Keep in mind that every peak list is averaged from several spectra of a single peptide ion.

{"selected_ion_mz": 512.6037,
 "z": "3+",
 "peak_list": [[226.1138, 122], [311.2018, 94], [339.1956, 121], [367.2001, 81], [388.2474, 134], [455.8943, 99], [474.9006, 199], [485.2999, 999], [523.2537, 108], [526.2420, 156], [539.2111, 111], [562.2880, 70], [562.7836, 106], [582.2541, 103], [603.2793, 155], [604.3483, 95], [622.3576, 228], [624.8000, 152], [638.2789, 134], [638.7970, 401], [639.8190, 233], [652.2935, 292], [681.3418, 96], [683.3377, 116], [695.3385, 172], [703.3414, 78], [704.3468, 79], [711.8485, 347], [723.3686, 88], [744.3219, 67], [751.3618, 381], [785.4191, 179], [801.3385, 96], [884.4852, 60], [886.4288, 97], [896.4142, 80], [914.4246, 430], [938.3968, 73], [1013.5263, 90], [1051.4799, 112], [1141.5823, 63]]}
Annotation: int PGA 226.1138, int PGAL 339.1956, y4 388.2474, y12+++ 455.8943, y13+++ 474.9006, y5 485.2999, b5 523.2537, b9++ 526.2420, y10-H2O++ 562.2880, y10-NH3++ 562.7836, b11++ 603.2793, y6 622.3576, b12++ 638.7970, y11++ 639.8190, b6 652.2935, y12++ 683.3377, b13++ 695.3385, y13-NH3++ 703.3414, y13++ 711.8485, a7 723.3686, b7 751.3618, y7 785.4191, y8 884.4852, a8 886.4288, b8-H2O 896.4142, b8 914.4246, y9 1013.5263, b9 1051.4799, y10 1141.5823
Leading candidate: LGSHQEVYHPGALK
Est. probability: 99%
Elemental formula: C69H106N20O20; Monoisotopic mass: 1534.7892 Da; Share of listed intensity explained: 83%; Taxon: Zea mays

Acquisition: The biological source of the sample is Zea mays. Fragmentation mode: CID.